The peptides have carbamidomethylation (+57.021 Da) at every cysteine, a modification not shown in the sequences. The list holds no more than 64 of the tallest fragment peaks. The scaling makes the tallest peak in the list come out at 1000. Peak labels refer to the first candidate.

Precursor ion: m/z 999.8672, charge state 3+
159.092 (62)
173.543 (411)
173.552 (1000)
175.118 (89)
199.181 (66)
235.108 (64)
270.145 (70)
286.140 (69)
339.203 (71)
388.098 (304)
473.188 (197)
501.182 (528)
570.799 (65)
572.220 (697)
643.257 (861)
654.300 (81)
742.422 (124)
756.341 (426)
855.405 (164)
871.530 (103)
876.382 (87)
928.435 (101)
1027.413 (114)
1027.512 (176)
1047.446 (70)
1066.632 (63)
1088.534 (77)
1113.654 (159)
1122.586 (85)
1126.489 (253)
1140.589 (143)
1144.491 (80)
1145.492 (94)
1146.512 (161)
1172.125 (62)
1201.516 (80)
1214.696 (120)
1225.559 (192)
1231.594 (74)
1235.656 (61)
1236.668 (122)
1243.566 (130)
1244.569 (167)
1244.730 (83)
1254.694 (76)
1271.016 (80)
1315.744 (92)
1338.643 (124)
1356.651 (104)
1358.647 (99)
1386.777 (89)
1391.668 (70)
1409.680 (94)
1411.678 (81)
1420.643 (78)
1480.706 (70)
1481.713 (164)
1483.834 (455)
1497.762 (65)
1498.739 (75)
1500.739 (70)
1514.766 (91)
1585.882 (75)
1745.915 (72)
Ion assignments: 175.118 y1 +R; 871.530 y7; 1113.654 y9 +IE; 1214.696 y10 +T; 1315.744 y11 +T; 1386.777 y12 +A; 1483.834 y13 +P; 742.422 y13^2; 339.203 b3 +QPL; 928.435 b8; 1027.512 b9 +V; 1140.589 b10 +L; 1514.766 b13 +LCT; 1122.586 b10-18; 1235.656 b11-18; 270.145 TPA internal
Leading candidate: QPLPTFDEVLLCTPATTIEEVELLLR, fairly confident, 90%
Modifications: only the fixed ones | Chemical formula: C135H221N31O43S | Mass error: +0.6 ppm | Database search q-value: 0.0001 | Protein match: E3 ubiquitin-protein ligase RNF213 (Rnf213, E9Q555) | Location: 1816-1841 | Organism: Mus musculus | Residues whose order the peaks leave open: Q1-L3, P4-E8, L11-T13, I18-E19, E20-L25

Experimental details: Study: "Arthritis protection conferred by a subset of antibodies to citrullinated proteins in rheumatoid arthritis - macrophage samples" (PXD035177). This sample is of Mus musculus origin. LPS-stimulated macrophage membrane/cytosolic protein extract immunoprecipitated with biotinylated antibodies on streptavidin beads; DTT/iodoacetamide, trypsin digestion, C18 desalting; nanoLC C18 50 cm, 80 min gradient, Orbitrap Fusion Lumos. Recorded for this sample: material: macrophage protein extract; treatment: LPS stimulation overnight; dose: 500 ng/ml LPS; extract: immunoprecipitation with biotinylated monoclonal antibody. The digestion used trypsin. The peptide ions were fragmented by HCD; the mass spectrometer was Orbitrap Fusion Lumos.